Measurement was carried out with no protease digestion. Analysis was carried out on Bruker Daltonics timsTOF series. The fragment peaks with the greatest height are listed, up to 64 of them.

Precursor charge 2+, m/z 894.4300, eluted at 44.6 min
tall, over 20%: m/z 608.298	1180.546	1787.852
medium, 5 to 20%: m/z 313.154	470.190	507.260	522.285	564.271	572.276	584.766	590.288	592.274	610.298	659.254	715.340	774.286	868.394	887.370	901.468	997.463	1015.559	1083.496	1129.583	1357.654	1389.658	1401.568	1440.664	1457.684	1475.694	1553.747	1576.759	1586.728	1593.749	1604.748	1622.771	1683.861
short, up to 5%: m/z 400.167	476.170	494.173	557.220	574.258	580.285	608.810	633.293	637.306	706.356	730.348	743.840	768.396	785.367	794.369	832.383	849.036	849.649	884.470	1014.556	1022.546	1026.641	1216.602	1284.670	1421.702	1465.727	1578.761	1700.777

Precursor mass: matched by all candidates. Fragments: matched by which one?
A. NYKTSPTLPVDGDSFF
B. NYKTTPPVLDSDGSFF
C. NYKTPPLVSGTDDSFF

B; NYKTTPPVLDSDGSFF.

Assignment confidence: confident
Peak identities: p+ (1787.852), y11+ (1180.546), b5+ (608.298), b8+ (901.468), b14-H2O+ (1457.684), y8+ (887.370), b15-H2O+ (1604.748), b15+ (1622.771), b5-H2O+ (590.288), b14+ (1475.694), b10+ (1129.583), y10+ (1083.496), y7+ (774.286), y2+ (313.154), b4+ (507.260), internal-PPVLD (522.285), y6+ (659.254), b9+ (1014.556), b7-NH3+ (785.367), b11++ (608.810), b11+ (1216.602)